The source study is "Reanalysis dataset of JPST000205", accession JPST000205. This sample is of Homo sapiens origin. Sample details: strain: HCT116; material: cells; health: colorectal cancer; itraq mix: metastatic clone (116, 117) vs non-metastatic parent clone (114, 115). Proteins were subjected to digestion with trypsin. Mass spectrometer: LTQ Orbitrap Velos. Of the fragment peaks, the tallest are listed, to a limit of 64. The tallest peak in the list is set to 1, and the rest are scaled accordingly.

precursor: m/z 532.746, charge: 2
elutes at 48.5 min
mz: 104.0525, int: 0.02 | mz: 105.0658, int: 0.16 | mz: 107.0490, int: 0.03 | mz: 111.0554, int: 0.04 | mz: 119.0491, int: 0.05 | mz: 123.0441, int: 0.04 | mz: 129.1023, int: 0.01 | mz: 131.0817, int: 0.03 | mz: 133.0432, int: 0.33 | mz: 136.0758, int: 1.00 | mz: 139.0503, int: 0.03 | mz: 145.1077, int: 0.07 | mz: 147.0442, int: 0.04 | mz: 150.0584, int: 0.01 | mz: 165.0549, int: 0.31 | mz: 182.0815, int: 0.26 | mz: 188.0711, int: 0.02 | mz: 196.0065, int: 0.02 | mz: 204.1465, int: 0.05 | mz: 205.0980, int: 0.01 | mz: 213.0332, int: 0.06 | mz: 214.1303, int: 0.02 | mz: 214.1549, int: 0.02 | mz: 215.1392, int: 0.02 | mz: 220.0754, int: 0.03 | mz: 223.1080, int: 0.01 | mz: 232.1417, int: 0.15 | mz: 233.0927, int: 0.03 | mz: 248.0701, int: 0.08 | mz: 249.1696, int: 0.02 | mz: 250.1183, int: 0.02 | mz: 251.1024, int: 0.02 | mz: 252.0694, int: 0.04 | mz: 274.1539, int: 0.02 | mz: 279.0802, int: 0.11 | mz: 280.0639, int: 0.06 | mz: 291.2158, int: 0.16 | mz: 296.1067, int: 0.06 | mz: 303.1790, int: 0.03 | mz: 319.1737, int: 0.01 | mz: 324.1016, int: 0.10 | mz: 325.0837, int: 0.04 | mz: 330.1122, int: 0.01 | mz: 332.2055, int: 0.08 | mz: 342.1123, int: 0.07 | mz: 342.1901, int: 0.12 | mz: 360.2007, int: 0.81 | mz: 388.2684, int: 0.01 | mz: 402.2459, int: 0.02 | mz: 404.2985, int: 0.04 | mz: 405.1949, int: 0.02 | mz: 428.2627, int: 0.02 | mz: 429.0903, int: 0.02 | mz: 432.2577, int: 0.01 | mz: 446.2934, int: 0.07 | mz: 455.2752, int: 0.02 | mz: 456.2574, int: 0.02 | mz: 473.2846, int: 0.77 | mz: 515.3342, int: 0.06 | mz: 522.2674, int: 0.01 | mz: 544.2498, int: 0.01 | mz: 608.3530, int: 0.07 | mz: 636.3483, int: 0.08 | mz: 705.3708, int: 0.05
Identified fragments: 133.0432 imm. C(cam); 136.0758 imm. Y; 145.1077 intact tag; 182.0815 y1; 204.1465 a1; 220.0754 internal SC(cam)-CO; 223.1080 internal YS-CO; 232.1417 b1; 233.0927 internal YS-H2O; 248.0701 internal SC(cam); 251.1024 internal YS; 324.1016 y2-H2O; 332.2055 a2; 342.1123 y2; 342.1901 b2-H2O; 360.2007 b2; 455.2752 b3-H2O; 456.2574 b3-NH3; 473.2846 b3; 608.3530 a4; 636.3483 b4; 705.3708 b5-H2O
Proposed peptide: (itraq4)-SQLYSC(cam)Y (99%)
Calculated mass: 1063.4766 Da
Matched intensity: 70%
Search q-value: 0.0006
From protein: Alpha-tocopherol transfer protein-like (TTPAL, Q9BTX7)
Species: Homo sapiens
Precursor neutral mass: 1063.477 Da
Order taken from the database: none